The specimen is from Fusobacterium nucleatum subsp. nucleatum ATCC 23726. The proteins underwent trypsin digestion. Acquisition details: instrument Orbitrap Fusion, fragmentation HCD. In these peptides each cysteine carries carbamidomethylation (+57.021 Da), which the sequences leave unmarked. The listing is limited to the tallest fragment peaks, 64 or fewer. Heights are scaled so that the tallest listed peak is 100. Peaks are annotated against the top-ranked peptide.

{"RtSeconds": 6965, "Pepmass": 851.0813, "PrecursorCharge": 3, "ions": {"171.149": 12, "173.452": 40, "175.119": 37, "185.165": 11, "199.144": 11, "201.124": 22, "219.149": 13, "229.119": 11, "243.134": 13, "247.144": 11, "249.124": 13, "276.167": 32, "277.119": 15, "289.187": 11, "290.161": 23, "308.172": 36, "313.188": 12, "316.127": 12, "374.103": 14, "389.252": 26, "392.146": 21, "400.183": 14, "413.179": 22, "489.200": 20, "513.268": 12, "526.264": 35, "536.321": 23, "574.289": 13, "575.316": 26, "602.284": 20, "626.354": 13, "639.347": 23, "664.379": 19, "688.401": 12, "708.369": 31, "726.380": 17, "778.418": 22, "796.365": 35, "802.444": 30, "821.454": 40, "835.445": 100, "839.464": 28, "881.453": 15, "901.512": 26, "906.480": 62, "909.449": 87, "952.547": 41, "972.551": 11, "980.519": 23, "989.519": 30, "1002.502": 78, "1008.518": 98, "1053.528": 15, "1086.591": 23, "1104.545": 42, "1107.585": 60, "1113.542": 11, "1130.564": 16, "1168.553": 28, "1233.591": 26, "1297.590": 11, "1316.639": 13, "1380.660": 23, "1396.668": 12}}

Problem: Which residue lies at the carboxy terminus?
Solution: Arginine [R].

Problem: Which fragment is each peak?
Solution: int(VV-CO) 171.15; y1+ 175.12; int(VV) 199.14; int(DL-CO) 201.12; int(VF-CO) 219.15; int(DL) 229.12; int(VF) 247.14; int(EF-CO) 249.12; y2+ 276.17; int(EF) 277.12; b3-H2O+ 290.16; b3+ 308.17; y3+ 389.25; int(EFD) 392.15; int(PEFD) 489.20; y4+ 536.32; int(PEFDL) 602.28; y5+ 664.38; y6+ 778.42; b7+ 796.37; y7+ 835.45; a8+ 881.45; y8+ 906.48; b8+ 909.45; a9+ 980.52; y9-CH4SO+ 989.52; b9+ 1008.52; y10-CH4SO+ 1104.55; b10+ 1107.59; y19-H2O++ 1113.54; y10+ 1168.55; y11-CH4SO+ 1233.59; y11+ 1297.59; y12-CH4SO+ 1380.66

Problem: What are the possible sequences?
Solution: GIHPEFDLVVFEDM[+15.9949]AGNQFLTR
Conf.: near certain